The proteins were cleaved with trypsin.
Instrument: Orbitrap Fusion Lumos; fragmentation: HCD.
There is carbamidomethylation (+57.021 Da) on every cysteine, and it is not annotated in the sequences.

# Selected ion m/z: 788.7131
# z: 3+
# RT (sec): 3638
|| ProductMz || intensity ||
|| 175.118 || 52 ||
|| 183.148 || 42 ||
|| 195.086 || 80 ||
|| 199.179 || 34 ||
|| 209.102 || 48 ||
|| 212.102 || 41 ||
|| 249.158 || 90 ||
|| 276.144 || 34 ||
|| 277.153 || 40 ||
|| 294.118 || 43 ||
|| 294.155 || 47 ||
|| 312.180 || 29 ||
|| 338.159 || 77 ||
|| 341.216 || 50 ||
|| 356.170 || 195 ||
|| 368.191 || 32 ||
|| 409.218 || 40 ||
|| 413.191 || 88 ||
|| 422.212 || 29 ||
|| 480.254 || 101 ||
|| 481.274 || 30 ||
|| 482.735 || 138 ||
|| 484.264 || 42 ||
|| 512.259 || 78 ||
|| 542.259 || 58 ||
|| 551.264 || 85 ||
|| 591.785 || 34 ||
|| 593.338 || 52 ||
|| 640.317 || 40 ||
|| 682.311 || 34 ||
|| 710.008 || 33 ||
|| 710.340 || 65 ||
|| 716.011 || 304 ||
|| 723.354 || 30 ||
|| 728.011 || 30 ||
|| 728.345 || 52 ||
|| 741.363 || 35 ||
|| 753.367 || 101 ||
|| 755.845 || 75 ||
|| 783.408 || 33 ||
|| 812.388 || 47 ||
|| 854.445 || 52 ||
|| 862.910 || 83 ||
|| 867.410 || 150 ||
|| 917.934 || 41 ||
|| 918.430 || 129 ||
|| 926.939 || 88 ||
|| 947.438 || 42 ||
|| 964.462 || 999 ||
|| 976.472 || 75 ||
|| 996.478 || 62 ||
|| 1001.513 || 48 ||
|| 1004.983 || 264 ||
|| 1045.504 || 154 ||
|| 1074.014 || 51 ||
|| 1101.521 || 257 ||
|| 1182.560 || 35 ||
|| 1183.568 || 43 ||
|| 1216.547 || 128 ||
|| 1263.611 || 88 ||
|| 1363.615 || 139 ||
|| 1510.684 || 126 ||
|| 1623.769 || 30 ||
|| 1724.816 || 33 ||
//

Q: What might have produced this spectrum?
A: FAHGVQTLFFDHPNCIAFSR
Estimated confidence: very strong, 99%
Other candidates: none

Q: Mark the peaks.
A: 175.118: y1, 195.086: int(HG), 209.102: int(AH), 212.102: int(PN), 294.155: int(HGV), 338.159: b3-H2O, 356.170: b3, 409.218: y3, 413.191: b4, 422.212: int(HGVQ), 480.254: y4, 482.735: y8²⁺, 484.264: a5, 512.259: b5, 542.259: y9-H2O²⁺, 551.264: y9²⁺, 593.338: y5, 640.317: b6, 682.311: y11²⁺, 716.011: y18³⁺, 723.354: b7-H2O, 741.363: b7, 753.367: y6, 755.845: y12²⁺, 812.388: y13²⁺, 854.445: b8, 862.910: y14²⁺, 867.410: y7, 917.934: y15-H2O²⁺, 918.430: y15-NH3²⁺, 926.939: y15²⁺, 947.438: y8-NH3, 964.462: y8, 976.472: y16²⁺, 996.478: y17-NH3²⁺, 1001.513: b9, 1004.983: y17²⁺, 1101.521: y9, 1182.560: precursor²⁺, 1216.547: y10, 1263.611: b11, 1363.615: y11, 1510.684: y12, 1623.769: y13, 1724.816: y14